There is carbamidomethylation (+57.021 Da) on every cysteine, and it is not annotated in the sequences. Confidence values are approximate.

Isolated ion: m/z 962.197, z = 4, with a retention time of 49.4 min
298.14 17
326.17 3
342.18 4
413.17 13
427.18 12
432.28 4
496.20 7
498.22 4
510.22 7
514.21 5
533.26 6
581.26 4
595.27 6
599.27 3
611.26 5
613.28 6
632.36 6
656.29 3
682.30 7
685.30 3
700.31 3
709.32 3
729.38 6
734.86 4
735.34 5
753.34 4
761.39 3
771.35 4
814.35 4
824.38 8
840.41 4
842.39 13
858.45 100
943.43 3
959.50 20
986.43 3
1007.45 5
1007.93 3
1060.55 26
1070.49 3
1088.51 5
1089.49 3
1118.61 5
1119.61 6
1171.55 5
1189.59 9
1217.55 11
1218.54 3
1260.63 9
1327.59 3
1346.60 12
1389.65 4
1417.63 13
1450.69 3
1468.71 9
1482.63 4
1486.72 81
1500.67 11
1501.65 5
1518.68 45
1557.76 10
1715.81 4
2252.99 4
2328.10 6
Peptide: KESTSPVETEEEATPAEDTVSAAPEAETTPEAEATLK
Match confidence: 0.99
Modifications: none
Chemical formula: C160H257N39O70
Monoisotopic mass: 3844.7749 Da
Explained intensity: 80%
Backbone bonds with an ion: 18 of 36
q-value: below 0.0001
Source protein: AMP-activated protein kinase glycogen-binding domain-containing protein (SMACR_07073, A0A8S8ZLW7)
Species: Sordaria macrospora
Stretches of unproven order: K1-S5, P6-V7, E8-E10, P15-V20, S21-A22, P24-E25, A32-E33, A34-K37
Ion assignments:
mz,ion
298.14,internal PAE
326.17,internal PVE
413.17,internal PAED
427.18,internal PEAE
432.28,y4
498.22,internal PEAEA
514.21,internal PAEDT
533.26,b5
599.27,internal PEAEAT
613.28,b6-NH3
632.36,y6
685.30,internal PVETEE
700.31,b13-H2O^2+
709.32,b13^2+
729.38,b7
734.86,y14-H2O^2+
735.34,y14-NH3^2+
761.39,y7
840.41,b8-H2O
858.45,y8
959.50,y9
1007.45,b19-H2O^2+
1007.93,b19-NH3^2+
1060.55,y10
1070.49,b10-H2O
1088.51,b10
1189.59,y11
1217.55,b11
1260.63,y12
1346.60,b12
1417.63,b13
1468.71,y14-H2O
1486.72,y14
1500.67,b14-H2O
1501.65,b14-NH3
1518.68,b14
1557.76,y15
1715.81,y17
2328.10,y23

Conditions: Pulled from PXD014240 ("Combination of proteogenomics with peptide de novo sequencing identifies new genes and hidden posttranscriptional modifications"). The biological material was derived from Sordaria macrospora. Experimental condition: strain: R19027 (wild type); genotype: wild type; genome: PRJNA391581; material: mycelium; time: 7 days; medium: BMM liquid medium; method: trypsin digestion, pH 8. The proteins had been digested by trypsin.